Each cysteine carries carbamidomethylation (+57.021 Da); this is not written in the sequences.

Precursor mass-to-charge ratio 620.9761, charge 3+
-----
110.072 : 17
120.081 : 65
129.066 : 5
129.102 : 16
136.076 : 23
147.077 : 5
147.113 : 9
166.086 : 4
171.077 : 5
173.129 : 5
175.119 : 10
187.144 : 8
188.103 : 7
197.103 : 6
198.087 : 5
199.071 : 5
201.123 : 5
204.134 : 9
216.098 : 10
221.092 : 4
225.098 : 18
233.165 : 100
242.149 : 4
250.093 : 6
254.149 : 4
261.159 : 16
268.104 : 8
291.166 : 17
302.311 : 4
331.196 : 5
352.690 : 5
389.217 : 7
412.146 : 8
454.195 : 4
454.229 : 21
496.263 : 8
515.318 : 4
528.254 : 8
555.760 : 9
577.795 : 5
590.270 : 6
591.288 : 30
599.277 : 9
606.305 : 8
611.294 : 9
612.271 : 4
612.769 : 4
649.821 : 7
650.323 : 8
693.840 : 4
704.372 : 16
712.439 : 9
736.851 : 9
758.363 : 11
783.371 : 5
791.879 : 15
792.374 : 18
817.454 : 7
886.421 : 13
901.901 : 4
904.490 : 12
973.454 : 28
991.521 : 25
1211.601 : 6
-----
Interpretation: FIQSSSGYSSLIHYSGK (very high)
Modifications: none | Elemental formula: C84H125N21O27 | Calculated monoisotopic mass: 1859.9054 Da | Organism: Phaffia rhodozyma | Neutral mass: 1859.906 Da | Peptide ends: one end was not made by the enzyme | Residues whose order the peaks leave open: F1-I2
Peak labels:
- H immonium, 110.072
- F immonium, 120.081
- y1-H2O, 129.102
- Y immonium, 136.076
- y1, 147.113
- internal-SL-CO, 173.129
- internal-QS-CO, 188.103
- internal-QS-H2O, 198.087
- internal-SL, 201.123
- y2, 204.134
- internal-QS, 216.098
- internal-GY, 221.092
- a2, 233.165
- internal-IQ, 242.149
- b2, 261.159
- y3, 291.166
- y6++, 352.690
- b3, 389.217
- y4, 454.229
- y9++, 496.263
- y10++, 577.795
- y5, 591.288
- y11++, 606.305
- y12++, 649.821
- y12++ isotope, 650.323
- y6, 704.372
- y14++, 736.851
- y15-H2O++, 791.879
- y15-NH3++, 792.374
- y7, 817.454
- y8, 904.490
- y9, 991.521
- y11, 1211.601

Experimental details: Sampled organism(s): Phaffia rhodozyma. Experimental condition: strain: CBS 6938; genotype: wild type; material: cells; time: 12 h culture; extract: K-ε-GG ubiquitin remnant peptide enrichment. The proteins were cleaved with trypsin. The measurements used Q Exactive HF-X as the mass spectrometer and HCD for fragmentation.